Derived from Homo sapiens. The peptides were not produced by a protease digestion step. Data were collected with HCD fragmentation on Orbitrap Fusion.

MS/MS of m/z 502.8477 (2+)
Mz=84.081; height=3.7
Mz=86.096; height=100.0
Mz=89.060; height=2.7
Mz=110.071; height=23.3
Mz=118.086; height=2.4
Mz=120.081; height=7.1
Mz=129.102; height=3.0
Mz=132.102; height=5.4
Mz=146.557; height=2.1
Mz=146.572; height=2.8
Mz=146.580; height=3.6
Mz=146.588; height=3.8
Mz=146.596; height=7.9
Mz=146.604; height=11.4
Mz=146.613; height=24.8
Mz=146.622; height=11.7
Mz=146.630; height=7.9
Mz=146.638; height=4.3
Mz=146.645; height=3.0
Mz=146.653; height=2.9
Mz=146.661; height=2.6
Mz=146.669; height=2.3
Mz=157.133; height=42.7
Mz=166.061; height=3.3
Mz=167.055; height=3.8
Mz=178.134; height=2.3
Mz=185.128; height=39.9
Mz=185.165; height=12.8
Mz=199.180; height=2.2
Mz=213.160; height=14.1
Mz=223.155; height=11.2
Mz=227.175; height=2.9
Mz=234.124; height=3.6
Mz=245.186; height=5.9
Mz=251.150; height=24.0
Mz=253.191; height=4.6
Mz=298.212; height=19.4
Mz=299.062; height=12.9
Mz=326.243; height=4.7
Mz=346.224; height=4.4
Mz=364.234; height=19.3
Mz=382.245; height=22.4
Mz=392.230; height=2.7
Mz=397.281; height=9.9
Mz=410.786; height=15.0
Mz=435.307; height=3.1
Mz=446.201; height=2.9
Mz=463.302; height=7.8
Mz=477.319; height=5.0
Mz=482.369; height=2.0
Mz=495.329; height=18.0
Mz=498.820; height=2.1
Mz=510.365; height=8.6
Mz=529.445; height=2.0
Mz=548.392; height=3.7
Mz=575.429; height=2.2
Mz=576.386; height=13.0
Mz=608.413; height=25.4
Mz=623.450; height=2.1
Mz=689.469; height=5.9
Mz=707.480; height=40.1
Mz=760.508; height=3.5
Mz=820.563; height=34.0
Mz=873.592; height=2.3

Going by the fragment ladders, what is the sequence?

Precursor at m/z 502.8477 and 2+, hence neutral mass 1003.681 Da.

We read the y series from the C-terminus, starting from water plus a proton (19.018):
y1 132.102: +113.084 = L/I
y2 245.186: +113.084 = L/I
y3 382.245: +137.059 = H
y4 495.329: +113.084 = L/I
y5 608.413: +113.084 = L/I
y6 707.480: +99.067 = V
y7 820.563: +113.083 = L/I
From the last y ion up to MH+: 184.13 = a mass that would fit A + L/I

The b ions, taken from the N-terminus, build up from a proton (1.007):
b2 185.128: +184.121 = a mass that would fit A + L/I
b3 298.212: +113.084 = L/I
b4 397.281: +99.069 = V
b5 510.365: +113.084 = L/I
b6 623.450: +113.085 = L/I
b7 760.508: +137.058 = H
b8 873.592: +113.084 = L/I
Step from the last b ion to MH+ less water: 113.09 = L/I

From these steps alone: [184.121 Da]LVLLHLL. Mass does not tell L from I, so L stands for either.

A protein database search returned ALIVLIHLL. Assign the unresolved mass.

- AL: calculated 184.121, observed 184.121
Peptide mass: 1003.679 Da (calculated).

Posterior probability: 99%
Ion assignments:
ion	m/z
imm. L/I	86.096
imm. H	110.071
y1	132.102
a2	157.133
b2	185.128
internal IV-28	185.165
internal IV	213.160
internal IH-28	223.155
y2-18	227.175
y2	245.186
internal IH	251.150
b3	298.212
internal LIV	326.243
y3-18	364.234
y3	382.245
b4	397.281
y7^2	410.786
internal VLIH	463.302
y4-18	477.319
a5	482.369
y4	495.329
b5	510.365
y5	608.413
b6	623.450
y6	707.480
b7	760.508
y7	820.563
b8	873.592